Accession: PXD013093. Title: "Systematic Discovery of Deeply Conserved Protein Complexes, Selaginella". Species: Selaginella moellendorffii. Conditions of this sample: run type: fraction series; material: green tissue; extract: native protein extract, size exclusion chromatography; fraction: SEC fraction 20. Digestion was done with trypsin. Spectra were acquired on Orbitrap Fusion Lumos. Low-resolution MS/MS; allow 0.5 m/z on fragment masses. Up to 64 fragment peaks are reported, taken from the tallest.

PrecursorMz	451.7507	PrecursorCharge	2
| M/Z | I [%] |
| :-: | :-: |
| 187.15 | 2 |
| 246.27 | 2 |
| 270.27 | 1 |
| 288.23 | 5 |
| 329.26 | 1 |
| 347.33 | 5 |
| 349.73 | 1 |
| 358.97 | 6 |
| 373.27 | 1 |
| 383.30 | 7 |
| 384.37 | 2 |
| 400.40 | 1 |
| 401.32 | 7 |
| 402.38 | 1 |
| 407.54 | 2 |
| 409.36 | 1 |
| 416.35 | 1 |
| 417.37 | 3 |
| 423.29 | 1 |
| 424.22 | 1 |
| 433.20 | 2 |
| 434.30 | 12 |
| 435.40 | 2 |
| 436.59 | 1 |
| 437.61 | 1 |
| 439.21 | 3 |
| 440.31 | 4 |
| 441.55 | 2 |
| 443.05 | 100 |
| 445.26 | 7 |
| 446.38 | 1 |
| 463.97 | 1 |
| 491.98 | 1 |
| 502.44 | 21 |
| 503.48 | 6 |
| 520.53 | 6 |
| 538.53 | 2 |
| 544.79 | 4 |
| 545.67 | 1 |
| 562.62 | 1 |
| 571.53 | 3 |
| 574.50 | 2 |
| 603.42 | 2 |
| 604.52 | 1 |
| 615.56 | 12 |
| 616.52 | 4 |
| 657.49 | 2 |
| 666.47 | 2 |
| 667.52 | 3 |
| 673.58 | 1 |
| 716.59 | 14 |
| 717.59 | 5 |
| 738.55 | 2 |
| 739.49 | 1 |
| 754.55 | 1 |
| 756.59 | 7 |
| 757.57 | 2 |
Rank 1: DATIGQAVK
ID confidence: confident
Elemental formula: C38H67N11O14; Calculated mass: 901.4869 Da; Bonds covered: 4 of 8; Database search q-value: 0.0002; Observed mass: 901.487 Da
Annotation: b2+ (187.15) | b3+ (288.23) | y7++ (358.97) | b4-H2O+ (383.30) | b4-H2O+ isotope (384.37) | b4+ (401.32) | b4+ isotope (402.38) | b5-H2O+ (440.31) | p-H2O++ (443.05) | y5+ (502.44) | y5+ isotope (503.48) | y6+ (615.56) | y6+ isotope (616.52) | y7+ (716.59) | y7+ isotope (717.59) | b8-H2O+ (738.55) | b8+ (756.59) | b8+ isotope (757.57)